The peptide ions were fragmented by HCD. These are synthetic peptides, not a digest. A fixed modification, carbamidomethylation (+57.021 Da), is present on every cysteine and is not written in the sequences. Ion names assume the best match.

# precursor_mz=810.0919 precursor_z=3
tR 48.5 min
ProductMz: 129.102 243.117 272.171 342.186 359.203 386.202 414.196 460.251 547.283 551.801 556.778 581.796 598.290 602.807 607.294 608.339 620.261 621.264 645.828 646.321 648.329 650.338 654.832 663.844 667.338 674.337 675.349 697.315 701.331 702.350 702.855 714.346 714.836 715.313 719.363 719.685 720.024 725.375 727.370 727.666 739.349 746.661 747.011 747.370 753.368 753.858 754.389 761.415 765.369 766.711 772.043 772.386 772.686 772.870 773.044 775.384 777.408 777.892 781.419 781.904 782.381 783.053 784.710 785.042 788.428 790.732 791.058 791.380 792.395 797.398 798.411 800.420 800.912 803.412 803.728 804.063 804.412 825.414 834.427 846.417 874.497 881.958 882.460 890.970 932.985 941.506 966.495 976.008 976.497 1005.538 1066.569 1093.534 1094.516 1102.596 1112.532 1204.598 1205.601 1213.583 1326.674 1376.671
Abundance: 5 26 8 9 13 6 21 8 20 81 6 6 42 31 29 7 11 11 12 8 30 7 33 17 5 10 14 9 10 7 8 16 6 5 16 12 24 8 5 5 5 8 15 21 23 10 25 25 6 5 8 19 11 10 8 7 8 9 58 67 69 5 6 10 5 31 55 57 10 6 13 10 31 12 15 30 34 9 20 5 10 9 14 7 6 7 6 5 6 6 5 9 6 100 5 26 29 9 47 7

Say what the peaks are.
mz,ion
272.171,y2
359.203,y3
460.251,y4
547.283,y5
648.329,y6
761.415,y7
874.497,y8
1005.538,y9
1102.596,y10
551.801,y10++
608.339,y11++
754.389,b6
882.460,b7
1112.532,b9
556.778,b9++
1213.583,b10
607.294,b10++
1326.674,b11
663.844,b11++
777.892,b13++
834.427,b14++
890.970,b15++
941.506,b16++
1094.516,b9-H2O
598.290,b10-H2O++
654.832,b11-H2O++
825.414,b14-H2O++
881.958,b15-H2O++
932.985,b16-NH3++
976.008,b17-H2O++
976.497,b17-NH3++
804.412,prec-NH3+++
342.186,LPM internal

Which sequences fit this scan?
* FSLRSYQTETLPMILTSTSPR 99%

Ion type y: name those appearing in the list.
y2, y3, y4, y5, y6, y7, y8, y9, y10 and y11.

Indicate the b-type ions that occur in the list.
b6, b7, b9, b10, b11, b13, b14, b15 and b16.

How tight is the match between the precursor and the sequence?
The calculated m/z comes out at 810.0895, for an error of +2.9 ppm.